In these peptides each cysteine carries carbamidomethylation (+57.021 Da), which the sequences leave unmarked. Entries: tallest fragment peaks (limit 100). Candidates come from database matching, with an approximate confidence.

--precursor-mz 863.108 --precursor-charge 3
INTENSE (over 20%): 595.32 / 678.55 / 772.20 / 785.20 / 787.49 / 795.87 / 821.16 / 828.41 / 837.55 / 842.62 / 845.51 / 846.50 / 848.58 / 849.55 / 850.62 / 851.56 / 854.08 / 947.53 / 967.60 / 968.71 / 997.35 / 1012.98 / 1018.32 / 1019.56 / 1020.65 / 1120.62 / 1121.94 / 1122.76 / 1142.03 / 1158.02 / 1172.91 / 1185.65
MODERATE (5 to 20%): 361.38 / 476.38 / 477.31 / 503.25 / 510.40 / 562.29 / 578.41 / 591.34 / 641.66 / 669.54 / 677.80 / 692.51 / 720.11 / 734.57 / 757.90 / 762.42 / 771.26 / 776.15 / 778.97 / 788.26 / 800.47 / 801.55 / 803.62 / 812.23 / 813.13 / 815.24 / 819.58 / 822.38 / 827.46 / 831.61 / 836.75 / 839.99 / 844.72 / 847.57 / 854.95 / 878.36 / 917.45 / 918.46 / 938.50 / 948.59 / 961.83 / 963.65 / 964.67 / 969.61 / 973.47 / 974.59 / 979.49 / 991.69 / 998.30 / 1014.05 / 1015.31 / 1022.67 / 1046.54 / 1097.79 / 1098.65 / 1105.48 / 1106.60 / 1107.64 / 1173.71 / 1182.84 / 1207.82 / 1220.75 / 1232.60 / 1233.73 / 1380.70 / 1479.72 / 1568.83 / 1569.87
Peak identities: 821.16: y7 | 1019.56: y9 | 510.40: y9++ | 1120.62: y10 | 1233.73: y11 | 1380.70: y12 | 1479.72: y13 | 997.35: y18++ | 595.32: b6 | 692.51: b7 | 878.36: b9 | 979.49: b10 | 677.80: b13++ | 734.57: b14++ | 1568.83: b15 | 785.20: b15++ | 1158.02: b22++ | 1020.65: y9 13C | 1569.87: b15 13C
Proposed sequence: ANPPSQPSVTEVM[Oxidation]ITPTTADFIVR (confidence 0.99)
Modified residues: oxidation on M13 | Molecular formula: C113H183N29O38S | Monoisotopic mass: 2586.3000 Da | Bonds covered: 11 of 23 | Neutral mass: 2586.302 Da | Order not shown by the fragments: A1-Q6, S8-V9, P16-T17, T18-I22, V23-R24

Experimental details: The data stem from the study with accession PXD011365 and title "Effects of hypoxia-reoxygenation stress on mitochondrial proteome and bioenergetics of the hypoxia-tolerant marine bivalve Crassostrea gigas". The origin of the sample is Magallana gigas. Sample details: material: gill mitochondria; extract: phosphoprotein-enriched mitochondrial proteins. Digestion enzyme: trypsin. Fragment tolerance: 0.5 m/z.